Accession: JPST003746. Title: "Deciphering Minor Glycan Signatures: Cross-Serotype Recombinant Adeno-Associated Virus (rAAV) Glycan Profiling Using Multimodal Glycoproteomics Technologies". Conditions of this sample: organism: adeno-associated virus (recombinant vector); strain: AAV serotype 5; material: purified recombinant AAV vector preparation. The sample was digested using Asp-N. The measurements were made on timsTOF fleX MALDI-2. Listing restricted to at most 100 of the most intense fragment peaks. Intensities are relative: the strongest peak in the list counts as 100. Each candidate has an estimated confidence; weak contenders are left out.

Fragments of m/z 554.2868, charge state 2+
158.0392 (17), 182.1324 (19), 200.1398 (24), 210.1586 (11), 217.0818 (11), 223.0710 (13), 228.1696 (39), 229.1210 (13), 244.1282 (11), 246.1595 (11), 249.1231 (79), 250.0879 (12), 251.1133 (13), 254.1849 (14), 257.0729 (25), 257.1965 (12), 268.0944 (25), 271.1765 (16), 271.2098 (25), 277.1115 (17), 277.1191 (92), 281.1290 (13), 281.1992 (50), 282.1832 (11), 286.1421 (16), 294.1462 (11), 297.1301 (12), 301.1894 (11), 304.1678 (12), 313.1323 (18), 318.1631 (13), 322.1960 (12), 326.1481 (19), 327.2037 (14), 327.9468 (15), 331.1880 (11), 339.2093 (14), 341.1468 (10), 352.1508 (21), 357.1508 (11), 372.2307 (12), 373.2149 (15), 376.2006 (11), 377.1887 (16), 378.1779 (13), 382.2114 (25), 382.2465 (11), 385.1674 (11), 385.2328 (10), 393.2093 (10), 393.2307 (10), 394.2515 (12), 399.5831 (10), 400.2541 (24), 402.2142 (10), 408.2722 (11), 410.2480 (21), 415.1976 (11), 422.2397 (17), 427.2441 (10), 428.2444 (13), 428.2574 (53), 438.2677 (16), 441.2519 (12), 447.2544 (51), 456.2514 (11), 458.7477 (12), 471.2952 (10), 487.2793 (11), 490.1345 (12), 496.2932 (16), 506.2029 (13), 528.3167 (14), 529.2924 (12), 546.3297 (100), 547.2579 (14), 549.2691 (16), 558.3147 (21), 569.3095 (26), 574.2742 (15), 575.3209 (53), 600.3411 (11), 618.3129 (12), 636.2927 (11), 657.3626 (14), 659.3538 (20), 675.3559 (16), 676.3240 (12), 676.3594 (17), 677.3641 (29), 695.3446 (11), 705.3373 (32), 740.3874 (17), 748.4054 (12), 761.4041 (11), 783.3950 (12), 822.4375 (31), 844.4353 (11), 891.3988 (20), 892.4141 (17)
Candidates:
1. DGIFEVKATAG 90%
Chemical formula: C49H78N12O17
Theoretical neutral mass: 1106.5608 Da
Precursor error: -1.6 ppm
Matched intensity: 14%
Bond coverage: 4 of 10
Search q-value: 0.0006
Fragment matches: 447.2544 (y5); 546.3297 (y6); 675.3559 (y7); 822.4375 (y8); 286.1421 (b3); 528.3167 (y6-H2O); 529.2924 (y6-NH3); 657.3626 (y7-H2O); 415.1976 (b4-H2O)